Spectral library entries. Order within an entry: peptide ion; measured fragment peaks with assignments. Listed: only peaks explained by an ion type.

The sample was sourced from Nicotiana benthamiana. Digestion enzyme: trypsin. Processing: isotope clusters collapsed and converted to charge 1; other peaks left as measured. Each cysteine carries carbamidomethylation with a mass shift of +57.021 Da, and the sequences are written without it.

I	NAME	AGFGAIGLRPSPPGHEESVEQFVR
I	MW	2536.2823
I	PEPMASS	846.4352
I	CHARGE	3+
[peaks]
    2537.289|999 precursor
    2021.019|332 y18
    2262.163|228 y21
    2134.103|214 y19
    120.081|169 imm. F
    1510.728|153 y13
    993.499|144 y8
    1122.542|141 y9
    2409.229|108 y22
    1544.796|94 b16
    1415.753|94 b15
    864.457|87 y7
    404.193|81 b5
    1027.568|76 b11
    1259.602|73 y10
    2205.140|69 y20
    376.198|67 a5
    2466.252|65 y23
    1387.759|64 a15
    175.119|62 y1
    1673.839|60 b17
    843.484|55 b9
    678.357|54 y5
    1278.695|53 b14
    110.072|50 imm. H
    1413.675|46 y12
    333.155|41 b4
    1964.002|38 y17
    1850.913|37 y16
    489.282|33 a6
    1694.811|32 y15
    777.424|31 y6
    517.276|29 b6
    1316.623|27 y11
    2002.996|24 y18-18
    1742.862|22 b18-18
    276.134|22 b3
    1841.927|20 b19-18
    1760.872|19 b18
    101.071|19 a2
    1516.802|16 a16
    1009.557|15 b11-18
    1059.031|14 b21^2
    305.160|14 a4
END
Confidence: confident